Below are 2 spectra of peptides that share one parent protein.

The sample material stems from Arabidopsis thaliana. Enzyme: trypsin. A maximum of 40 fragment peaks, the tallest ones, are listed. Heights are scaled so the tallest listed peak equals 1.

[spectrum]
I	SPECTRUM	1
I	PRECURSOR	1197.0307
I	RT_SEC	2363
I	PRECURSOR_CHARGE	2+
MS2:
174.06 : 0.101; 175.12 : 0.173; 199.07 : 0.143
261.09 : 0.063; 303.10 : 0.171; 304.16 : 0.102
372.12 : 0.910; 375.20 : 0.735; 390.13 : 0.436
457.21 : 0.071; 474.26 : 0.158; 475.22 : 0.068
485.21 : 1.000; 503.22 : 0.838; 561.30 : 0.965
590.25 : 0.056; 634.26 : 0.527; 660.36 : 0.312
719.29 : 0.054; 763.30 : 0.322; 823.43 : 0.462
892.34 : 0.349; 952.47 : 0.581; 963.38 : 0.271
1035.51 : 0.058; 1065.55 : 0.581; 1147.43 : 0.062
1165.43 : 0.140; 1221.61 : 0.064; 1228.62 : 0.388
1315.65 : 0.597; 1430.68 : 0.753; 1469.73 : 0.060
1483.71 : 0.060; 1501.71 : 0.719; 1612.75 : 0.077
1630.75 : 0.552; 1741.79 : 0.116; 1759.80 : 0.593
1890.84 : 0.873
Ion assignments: 485.21 b4-H2O | 561.30 y5 | 372.12 b3-H2O | 1890.84 y16 | 503.22 b4 | 1430.68 y12 | 375.20 y3 | 1501.71 y13 | 1315.65 y11 | 1759.80 y15 | 952.47 y8 | 1065.55 y9 | 1630.75 y14 | 634.26 b5 | 823.43 y7 | 390.13 b3 | 1228.62 y10 | 892.34 b7 | 763.30 b6 | 660.36 y6 | 963.38 b8 | 175.12 y1 | 303.10 b2 | 474.26 y4 | 1165.43 b10 | 1741.79 y15-H2O | 304.16 y2 | 174.06 b1 | 1612.75 y14-H2O | 261.09 ME internal | 1147.43 b10-H2O | 1483.71 y13-H2O
Proposed peptide: [+42.0106]-MESIMEEADSYIEYVSVAER
Assignment confidence: high

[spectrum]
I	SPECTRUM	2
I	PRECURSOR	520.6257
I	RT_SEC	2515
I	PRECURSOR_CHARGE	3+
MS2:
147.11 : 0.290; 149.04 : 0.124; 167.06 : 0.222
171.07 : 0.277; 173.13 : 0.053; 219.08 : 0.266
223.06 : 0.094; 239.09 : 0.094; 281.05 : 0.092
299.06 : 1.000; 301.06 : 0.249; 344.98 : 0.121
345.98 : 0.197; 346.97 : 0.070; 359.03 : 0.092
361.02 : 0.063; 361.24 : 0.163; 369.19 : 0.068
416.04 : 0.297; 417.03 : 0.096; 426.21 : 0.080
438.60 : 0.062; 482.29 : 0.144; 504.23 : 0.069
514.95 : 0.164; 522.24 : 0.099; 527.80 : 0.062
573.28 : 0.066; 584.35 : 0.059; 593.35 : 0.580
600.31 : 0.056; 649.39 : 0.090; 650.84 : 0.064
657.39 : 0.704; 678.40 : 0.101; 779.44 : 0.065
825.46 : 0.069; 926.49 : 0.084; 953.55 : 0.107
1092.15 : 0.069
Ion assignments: 657.39 y11++ | 593.35 y10++ | 147.11 y1 | 219.08 a2 | 514.95 parent-NH3+++ | 361.24 y3 | 522.24 b4 | 504.23 b4-H2O | 650.84 b11++ | 438.60 y11+++ | 584.35 y10-H2O++ | 600.31 b10++
Proposed peptide: DMKFPRPVLDTLK
Assignment confidence: high

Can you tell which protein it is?
DEAD-box ATP-dependent RNA helicase 35 (RH35, Q9LU46).

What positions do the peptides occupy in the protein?
MESIMEEADSYIEYVSVAER (1-20), DMKFPRPVLDTLK (150-162).

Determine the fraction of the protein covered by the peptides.
Covered: 33 of 591 residues = 6%.